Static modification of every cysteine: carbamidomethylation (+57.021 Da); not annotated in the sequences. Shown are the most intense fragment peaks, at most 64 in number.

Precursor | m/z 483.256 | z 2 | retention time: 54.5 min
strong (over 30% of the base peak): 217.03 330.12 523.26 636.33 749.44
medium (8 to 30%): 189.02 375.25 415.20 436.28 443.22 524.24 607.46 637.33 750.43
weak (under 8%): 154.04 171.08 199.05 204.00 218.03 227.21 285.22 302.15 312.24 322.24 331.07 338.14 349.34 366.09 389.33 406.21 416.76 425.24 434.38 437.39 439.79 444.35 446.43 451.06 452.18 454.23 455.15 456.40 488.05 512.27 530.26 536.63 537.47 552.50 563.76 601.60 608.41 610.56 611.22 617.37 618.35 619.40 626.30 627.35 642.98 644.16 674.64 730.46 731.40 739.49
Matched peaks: 189.02 -> a2+, 199.05 -> b2-H2O+, 217.03 -> b2+, 302.15 -> a3+, 322.24 -> y2+, 330.12 -> b3+, 375.25 -> y6++, 415.20 -> a4+, 425.24 -> b4-H2O+, 436.28 -> y3+, 437.39 -> y3+ iso1, 439.79 -> y7++, 443.22 -> b4+, 444.35 -> b4+ iso1, 523.26 -> y4+, 524.24 -> y4+ iso1, 530.26 -> b5+, 619.40 -> y5-NH3+, 627.35 -> b6-NH3+, 636.33 -> y5+, 637.33 -> y5+ iso1, 749.44 -> y6+, 750.43 -> y6+ iso1
Best candidate: SEIISNFR (confidence 99%)
Elemental formula: C42H68N12O14 | Calculated monoisotopic mass: 964.4978 Da | Cleavages seen: 6 of 7 | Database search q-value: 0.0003 | From protein: ABC transporter protein (mhp625, Q5ZZT2) | Observed mass: 964.497 Da | Residues the ladder does not order: F7-R8

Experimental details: Organisms in this study: Mesomycoplasma hyopneumoniae 232 and Mycoplasma feriruminatoris. Sample details: strain: 232; material: cells; medium: Hayflick medium without glucose with 0.5% sodium pyruvate; time: 48 h growth. Protease used: trypsin. Instrument = LTQ Orbitrap Velos; fragmentation = CID. MS2 resolution: low (0.5 m/z tolerance).